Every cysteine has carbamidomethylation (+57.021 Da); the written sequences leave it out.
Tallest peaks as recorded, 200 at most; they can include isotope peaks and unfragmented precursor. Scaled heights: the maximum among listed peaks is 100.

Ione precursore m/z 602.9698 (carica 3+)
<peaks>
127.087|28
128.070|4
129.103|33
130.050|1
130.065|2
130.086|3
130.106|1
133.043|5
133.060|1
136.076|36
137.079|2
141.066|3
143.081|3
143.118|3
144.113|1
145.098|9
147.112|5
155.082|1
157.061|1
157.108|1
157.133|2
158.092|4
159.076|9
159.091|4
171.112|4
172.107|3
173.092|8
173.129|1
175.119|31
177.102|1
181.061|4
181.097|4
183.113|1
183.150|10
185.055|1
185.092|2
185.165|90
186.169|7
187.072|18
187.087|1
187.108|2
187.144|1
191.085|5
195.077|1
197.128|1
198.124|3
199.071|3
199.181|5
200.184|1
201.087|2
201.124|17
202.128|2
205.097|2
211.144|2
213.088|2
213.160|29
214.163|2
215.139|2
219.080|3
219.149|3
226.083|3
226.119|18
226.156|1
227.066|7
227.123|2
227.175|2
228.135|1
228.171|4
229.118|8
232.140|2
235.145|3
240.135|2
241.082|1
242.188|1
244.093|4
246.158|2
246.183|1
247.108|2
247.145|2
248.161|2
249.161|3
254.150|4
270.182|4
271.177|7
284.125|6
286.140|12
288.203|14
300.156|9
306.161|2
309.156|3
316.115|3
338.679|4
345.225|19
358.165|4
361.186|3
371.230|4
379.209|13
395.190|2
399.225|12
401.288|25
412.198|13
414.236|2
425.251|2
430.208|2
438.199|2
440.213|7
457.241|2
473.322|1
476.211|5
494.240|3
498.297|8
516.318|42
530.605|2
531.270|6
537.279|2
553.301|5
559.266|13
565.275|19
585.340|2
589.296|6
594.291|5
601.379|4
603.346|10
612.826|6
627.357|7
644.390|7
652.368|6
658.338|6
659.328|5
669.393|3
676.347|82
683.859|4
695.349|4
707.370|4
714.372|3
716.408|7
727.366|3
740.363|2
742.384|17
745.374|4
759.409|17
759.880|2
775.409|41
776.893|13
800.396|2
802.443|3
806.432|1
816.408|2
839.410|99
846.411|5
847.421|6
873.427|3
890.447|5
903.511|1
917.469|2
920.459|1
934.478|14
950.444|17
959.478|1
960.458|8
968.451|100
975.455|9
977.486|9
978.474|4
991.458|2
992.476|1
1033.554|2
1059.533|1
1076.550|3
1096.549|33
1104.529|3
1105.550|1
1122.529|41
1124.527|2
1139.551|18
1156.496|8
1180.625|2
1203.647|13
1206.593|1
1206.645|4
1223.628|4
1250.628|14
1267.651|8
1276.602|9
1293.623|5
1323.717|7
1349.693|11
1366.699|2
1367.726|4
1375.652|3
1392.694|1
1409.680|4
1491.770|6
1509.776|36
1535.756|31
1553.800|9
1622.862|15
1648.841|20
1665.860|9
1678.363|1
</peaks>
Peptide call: no peptide assigned
Measured neutral mass: 1805.888 Da

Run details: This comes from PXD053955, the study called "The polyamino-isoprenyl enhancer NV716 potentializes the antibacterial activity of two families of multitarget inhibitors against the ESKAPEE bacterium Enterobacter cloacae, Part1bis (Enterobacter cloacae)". Species sampled: Enterobacter cloacae. The sample: strain: ATCC 23355; material: cell lysate; extract: streptavidin enrichment of click-labelled proteins. Cleavage enzyme: trypsin. Acquired on Q Exactive Plus. Note that fragments of known charge are reported as if singly charged.